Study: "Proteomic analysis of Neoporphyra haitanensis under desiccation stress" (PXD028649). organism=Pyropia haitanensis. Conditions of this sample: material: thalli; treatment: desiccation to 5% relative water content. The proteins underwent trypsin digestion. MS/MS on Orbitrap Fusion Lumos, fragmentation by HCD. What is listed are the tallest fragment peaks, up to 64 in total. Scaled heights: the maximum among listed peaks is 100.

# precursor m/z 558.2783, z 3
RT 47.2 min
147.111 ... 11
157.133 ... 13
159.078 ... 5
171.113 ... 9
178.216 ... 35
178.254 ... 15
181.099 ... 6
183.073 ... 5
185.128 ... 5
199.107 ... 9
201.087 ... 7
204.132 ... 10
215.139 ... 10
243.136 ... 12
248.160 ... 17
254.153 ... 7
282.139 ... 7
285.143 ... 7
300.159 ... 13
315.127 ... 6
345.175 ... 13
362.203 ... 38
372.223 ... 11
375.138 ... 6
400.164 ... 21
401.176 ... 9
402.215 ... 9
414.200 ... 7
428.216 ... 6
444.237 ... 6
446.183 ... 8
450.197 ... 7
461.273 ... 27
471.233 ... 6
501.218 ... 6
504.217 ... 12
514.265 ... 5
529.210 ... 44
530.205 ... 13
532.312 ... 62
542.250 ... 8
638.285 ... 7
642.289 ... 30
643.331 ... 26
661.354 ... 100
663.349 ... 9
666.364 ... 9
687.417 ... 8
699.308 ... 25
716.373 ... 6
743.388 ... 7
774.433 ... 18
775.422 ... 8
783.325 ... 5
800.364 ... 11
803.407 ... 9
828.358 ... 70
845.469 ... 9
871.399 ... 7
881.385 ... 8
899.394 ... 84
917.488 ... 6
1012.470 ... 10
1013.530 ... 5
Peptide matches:
  DFHELGEALEAVNTK | 99%
Formula: C73H113N19O26 | Monoisotopic mass: 1671.8104 Da | Cleavages seen: 12 of 14 | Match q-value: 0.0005 | Residues the ladder does not order: D1-H3
Marked peaks:
147.111 ... 11 [y1]
157.133 ... 13 [internal AL-CO]
159.078 ... 5 [unassigned]
171.113 ... 9 [internal LG]
178.216 ... 35 [unassigned]
178.254 ... 15 [unassigned]
181.099 ... 6 [unassigned]
183.073 ... 5 [unassigned]
185.128 ... 5 [internal AL]
199.107 ... 9 [unassigned]
201.087 ... 7 [internal EA]
204.132 ... 10 [unassigned]
215.139 ... 10 [internal EL-CO]
243.136 ... 12 [internal EL]
248.160 ... 17 [y2]
254.153 ... 7 [unassigned]
282.139 ... 7 [unassigned]
285.143 ... 7 [unassigned]
300.159 ... 13 [unassigned]
315.127 ... 6 [unassigned]
345.175 ... 13 [y3-NH3]
362.203 ... 38 [y3]
372.223 ... 11 [unassigned]
375.138 ... 6 [unassigned]
400.164 ... 21 [b3]
401.176 ... 9 [unassigned]
402.215 ... 9 [unassigned]
414.200 ... 7 [internal EAVN]
428.216 ... 6 [unassigned]
444.237 ... 6 [y4-NH3]
446.183 ... 8 [unassigned]
450.197 ... 7 [b8++]
461.273 ... 27 [y4]
471.233 ... 6 [unassigned]
501.218 ... 6 [unassigned]
504.217 ... 12 [unassigned]
514.265 ... 5 [unassigned]
529.210 ... 44 [b4]
530.205 ... 13 [unassigned]
532.312 ... 62 [y5]
542.250 ... 8 [unassigned]
638.285 ... 7 [unassigned]
642.289 ... 30 [b5]
643.331 ... 26 [y6-H2O]
661.354 ... 100 [y6]
663.349 ... 9 [unassigned]
666.364 ... 9 [unassigned]
687.417 ... 8 [unassigned]
699.308 ... 25 [b6]
716.373 ... 6 [unassigned]
743.388 ... 7 [unassigned]
774.433 ... 18 [y7]
775.422 ... 8 [unassigned]
783.325 ... 5 [unassigned]
800.364 ... 11 [unassigned]
803.407 ... 9 [unassigned]
828.358 ... 70 [b7]
845.469 ... 9 [y8]
871.399 ... 7 [a8]
881.385 ... 8 [b8-H2O]
899.394 ... 84 [b8]
917.488 ... 6 [unassigned]
1012.470 ... 10 [b9]
1013.530 ... 5 [y10-H2O]